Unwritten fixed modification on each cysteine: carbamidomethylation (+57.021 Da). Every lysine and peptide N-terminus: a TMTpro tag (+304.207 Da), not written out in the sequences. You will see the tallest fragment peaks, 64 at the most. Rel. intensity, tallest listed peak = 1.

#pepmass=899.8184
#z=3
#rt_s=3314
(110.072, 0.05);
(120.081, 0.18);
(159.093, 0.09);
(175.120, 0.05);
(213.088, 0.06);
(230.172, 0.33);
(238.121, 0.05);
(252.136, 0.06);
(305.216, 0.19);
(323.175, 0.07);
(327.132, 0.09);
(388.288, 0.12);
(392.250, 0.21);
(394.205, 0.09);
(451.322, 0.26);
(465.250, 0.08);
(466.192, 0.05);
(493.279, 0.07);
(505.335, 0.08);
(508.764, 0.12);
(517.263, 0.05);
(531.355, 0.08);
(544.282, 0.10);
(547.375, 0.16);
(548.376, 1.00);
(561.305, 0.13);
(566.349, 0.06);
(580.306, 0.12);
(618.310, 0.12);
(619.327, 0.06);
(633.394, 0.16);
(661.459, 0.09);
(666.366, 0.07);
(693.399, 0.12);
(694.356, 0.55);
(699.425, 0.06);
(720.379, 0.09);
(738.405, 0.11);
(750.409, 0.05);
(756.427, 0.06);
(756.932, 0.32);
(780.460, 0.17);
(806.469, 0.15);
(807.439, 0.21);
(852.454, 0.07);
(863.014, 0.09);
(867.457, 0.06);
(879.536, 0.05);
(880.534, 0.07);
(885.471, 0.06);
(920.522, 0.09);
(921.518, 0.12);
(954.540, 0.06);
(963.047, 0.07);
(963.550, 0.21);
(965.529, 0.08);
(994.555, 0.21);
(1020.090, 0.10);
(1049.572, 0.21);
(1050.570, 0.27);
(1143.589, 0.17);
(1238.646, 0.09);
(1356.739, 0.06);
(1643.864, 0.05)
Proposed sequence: NSGMPPGAAAIAVLPVTLDTPMNR (uncertain, 60%); anything else (uncertain, 40%)
Observed mass: 2696.433 Da
Annotated peaks:
* 175.120 = y1
* 305.216 = intact tag
* 517.263 = y4
* 618.310 = y5
* 694.356 = b4
* 1143.589 = y10

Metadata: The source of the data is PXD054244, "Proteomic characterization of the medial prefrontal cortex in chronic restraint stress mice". Sample: Mus musculus. Digestion protease: trypsin. For these measurements the instrument was Orbitrap Fusion Lumos.